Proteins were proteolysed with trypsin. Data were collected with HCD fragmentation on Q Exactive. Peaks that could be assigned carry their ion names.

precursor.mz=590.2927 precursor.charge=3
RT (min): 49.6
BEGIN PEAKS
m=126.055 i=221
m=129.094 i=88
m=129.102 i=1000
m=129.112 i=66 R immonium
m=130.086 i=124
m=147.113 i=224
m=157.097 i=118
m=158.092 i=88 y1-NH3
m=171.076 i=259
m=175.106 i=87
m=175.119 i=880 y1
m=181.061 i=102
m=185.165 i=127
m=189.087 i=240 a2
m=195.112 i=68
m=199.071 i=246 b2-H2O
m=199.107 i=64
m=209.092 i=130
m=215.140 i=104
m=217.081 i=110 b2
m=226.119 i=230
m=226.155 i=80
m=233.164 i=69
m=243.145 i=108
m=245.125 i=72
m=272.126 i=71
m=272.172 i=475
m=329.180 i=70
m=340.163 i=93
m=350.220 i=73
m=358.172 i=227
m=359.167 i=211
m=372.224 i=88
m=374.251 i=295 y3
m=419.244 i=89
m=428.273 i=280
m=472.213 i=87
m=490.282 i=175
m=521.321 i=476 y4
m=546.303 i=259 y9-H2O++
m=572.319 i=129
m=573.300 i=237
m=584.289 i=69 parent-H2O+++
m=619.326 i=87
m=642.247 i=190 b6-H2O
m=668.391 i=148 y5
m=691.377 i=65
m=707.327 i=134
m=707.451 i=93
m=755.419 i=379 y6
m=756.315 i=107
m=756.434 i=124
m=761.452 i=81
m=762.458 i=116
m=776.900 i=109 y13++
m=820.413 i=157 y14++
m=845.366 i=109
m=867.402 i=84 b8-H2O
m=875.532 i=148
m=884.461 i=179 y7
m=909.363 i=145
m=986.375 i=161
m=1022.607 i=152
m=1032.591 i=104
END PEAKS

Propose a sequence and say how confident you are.
  ESGDDRPKESFFAKR (confidence 99%)

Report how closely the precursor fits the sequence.
Against the calculated m/z of 590.2919, the error is +1.3 ppm.

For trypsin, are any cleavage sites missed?
Missed cleavages: 2; C-terminal to K8 and K14.